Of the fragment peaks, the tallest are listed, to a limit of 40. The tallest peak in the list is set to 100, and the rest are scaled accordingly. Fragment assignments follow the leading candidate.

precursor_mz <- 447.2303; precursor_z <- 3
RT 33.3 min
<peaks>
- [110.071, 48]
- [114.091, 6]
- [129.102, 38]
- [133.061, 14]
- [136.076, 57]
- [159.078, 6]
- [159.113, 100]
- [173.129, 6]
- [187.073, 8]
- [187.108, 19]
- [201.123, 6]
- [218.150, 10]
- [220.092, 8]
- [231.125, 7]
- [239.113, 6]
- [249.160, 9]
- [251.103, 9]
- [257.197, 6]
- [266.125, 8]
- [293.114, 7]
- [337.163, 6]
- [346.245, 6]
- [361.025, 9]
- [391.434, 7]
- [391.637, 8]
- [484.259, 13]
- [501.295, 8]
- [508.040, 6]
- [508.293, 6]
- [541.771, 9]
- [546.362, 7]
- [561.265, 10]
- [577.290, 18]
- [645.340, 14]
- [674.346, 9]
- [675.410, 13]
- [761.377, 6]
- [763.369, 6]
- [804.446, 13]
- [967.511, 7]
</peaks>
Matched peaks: y2 (218.150), y3 (346.245), y5 (546.362), y6 (675.410), y7 (804.446), y8 (967.511), y8^2+ (484.259), y9^2+ (541.771), y10^2+ (577.290), b2 (187.108), y2-NH3 (201.123), a2 (159.113), internal-AD-CO (159.078), internal-AD (187.073), internal-KK (257.197), internal-YE (293.114), Imm-Y (136.076)
ID: SVADYEETVKKA (99%)
Molecular formula: C58H94N14O22
Theoretical neutral mass: 1338.6667 Da
Share of listed intensity explained: 55%
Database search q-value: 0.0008
Organism: Homo sapiens
Measured neutral mass: 1338.669 Da
Residues whose order the peaks leave open: S1-V2, T8-V9, K11-A12

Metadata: Organisms in this study: Escherichia coli and Homo sapiens. Conditions of this sample: strain: A549; material: cells. No protease was added before measurement. The spectra come from Orbitrap Exploris 480, and fragmentation was by HCD.